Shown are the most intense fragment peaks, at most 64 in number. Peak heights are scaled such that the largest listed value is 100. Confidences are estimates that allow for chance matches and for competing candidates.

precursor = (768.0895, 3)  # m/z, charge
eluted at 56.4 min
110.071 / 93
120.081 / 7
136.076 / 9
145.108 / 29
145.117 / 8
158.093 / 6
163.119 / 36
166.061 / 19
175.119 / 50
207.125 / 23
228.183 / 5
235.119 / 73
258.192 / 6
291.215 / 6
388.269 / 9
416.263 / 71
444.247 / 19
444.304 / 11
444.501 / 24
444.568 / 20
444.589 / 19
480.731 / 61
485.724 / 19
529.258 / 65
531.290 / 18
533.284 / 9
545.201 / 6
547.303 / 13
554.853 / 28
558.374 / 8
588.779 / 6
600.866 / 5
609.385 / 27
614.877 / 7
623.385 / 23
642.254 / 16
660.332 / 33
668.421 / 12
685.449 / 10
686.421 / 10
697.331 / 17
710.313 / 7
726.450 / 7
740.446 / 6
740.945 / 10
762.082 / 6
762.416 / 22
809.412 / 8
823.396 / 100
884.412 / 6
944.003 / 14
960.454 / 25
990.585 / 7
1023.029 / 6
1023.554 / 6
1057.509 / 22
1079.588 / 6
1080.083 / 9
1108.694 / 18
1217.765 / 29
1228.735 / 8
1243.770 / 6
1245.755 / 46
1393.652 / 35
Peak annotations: y1 +R 175.119 | y5 531.290 | y6 +E 660.332 | y7 +Y 823.396 | y8 +H 960.454 | y8^2+ 480.731 | y9 +P 1057.509 | y9^2+ 529.258 | y14^2+ 809.412 | b1 +[+144.1021]-L 258.192 | b3 +SA 416.263 | b5 +LR 685.449 | b9 1108.694 | b9^2+ 554.853 | b10 +H 1245.755 | b10^2+ 623.385 | b12^2+ +PH 740.446 | b15^2+ +YED 944.003 | y1-17 158.093 | y10-18^2+ 588.779 | b5-17 668.421 | b10-17 1228.735 | a3 388.269 | a10 1217.765 | precursor-18^3+ 762.082 | precursor-17^3+ 762.416 | internal HP-28 207.125 | internal HP 235.119 | internal HYED 545.201 | internal PHYED 642.254 | imm H 110.071 | imm Y 136.076 | b12^2+ M+1 740.945
Call: [+144.1021]-LSALRPIVNHPHYEDAGLR
Estimated probability: 0.99
Alternative assignments: none close
Modifications: an iTRAQ 4-plex tag on the N-terminus; Molecular formula: C100[13C]3H164N31[15N]O28; Monoisotopic mass: 2301.2464 Da; Intensity explained: 69%; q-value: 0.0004; Protein: Protein C-mannosyl-transferase DPY19L1 (DPY19L1, Q2PZI1); Position in protein: 564-582; Species: Homo sapiens; Residues the ladder does not order: S2-A3, L4-R5, P6-N9, A16-L18

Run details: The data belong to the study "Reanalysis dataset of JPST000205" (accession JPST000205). Material from Homo sapiens was analysed. Enzyme: trypsin. The experiment used LTQ Orbitrap Velos as its mass spectrometer.